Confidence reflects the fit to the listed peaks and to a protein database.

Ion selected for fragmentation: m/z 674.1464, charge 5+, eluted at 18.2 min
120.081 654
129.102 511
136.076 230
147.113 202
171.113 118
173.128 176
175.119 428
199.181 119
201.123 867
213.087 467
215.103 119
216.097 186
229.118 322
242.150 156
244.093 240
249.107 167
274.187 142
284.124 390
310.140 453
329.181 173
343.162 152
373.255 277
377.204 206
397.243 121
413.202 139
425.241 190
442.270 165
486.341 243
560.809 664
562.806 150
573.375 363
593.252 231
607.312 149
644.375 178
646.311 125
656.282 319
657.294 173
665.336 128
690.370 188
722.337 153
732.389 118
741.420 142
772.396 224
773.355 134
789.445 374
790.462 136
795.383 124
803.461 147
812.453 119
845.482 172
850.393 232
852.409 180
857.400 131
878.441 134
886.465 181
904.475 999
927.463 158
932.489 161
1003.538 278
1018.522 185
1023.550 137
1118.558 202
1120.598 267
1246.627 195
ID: QSLILSTSQTTAPDAPPDPTVDQVDDTSIVVR
Probability: 0.90
Other candidates: -
PTMs: none | Chemical formula: C143H236N38O55 | Precursor error: +3.5 ppm | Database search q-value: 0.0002 | Measured neutral mass: 3365.696 Da | Stretches of unproven order: Q1-S2, L5-P16, P17-D18, P19-V21, D22-Q23, D26-T27
Fragment ions:
904.475 → y8+
310.140 → internal-PPD
175.119 → y1+
284.124 → internal-APD
789.445 → y7+
573.375 → y5+
1003.538 → y9+
373.255 → y3+
486.341 → y4+
593.252 → internal-PDAPPD
772.396 → y14++
1246.627 → y11+
425.241 → b4-NH3+
216.097 → b2+
886.465 → y8-H2O+
329.181 → b3+
442.270 → b4+
343.162 → internal-VDQ
607.312 → internal-PPDPTV
274.187 → y2+
413.202 → internal-DPTV
878.441 → y16++
812.453 → b8-H2O+

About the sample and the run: Single run from the rat cardiomyoblast cell line H9c2, labelled GA. Sample conditions: strain: H9c2. The sample was digested using trypsin. Tandem mass spectra were obtained by HCD.